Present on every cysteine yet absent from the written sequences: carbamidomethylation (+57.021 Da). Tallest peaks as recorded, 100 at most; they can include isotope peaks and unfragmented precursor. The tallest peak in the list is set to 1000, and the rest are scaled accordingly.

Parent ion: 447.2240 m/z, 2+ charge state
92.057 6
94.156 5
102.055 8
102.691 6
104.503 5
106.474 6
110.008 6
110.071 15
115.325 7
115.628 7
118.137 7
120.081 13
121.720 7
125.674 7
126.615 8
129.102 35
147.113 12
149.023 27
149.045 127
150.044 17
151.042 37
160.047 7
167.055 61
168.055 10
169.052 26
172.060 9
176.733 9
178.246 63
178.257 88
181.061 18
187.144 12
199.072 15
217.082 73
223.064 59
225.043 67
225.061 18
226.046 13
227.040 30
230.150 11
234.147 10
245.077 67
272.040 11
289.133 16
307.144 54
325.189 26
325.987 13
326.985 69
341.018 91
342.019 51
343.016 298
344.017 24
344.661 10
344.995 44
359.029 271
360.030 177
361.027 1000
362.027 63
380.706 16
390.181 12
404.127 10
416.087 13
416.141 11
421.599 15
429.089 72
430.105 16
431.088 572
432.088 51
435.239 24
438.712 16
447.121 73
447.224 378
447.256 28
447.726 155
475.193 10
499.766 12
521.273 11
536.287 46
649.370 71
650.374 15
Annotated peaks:
ion	m/z
y1 +K	147.113
y4 +KCT	536.287
y5 +L	649.370
y5^2	325.189
b2 +ED	245.077
y1-H2O	129.102
y2-H2O	230.150
y3-H2O	390.181
a1	102.055
a2	217.082
precursor-NH3^2	438.712
precursor^2	447.224
precursor^2 M+1	447.726
y5 M+1	650.374
Call: EDLKCTK (0.35)

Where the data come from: This sample is of Homo sapiens origin. Proteins were subjected to digestion with trypsin. Which instrument and fragmentation? Orbitrap Fusion Lumos and HCD.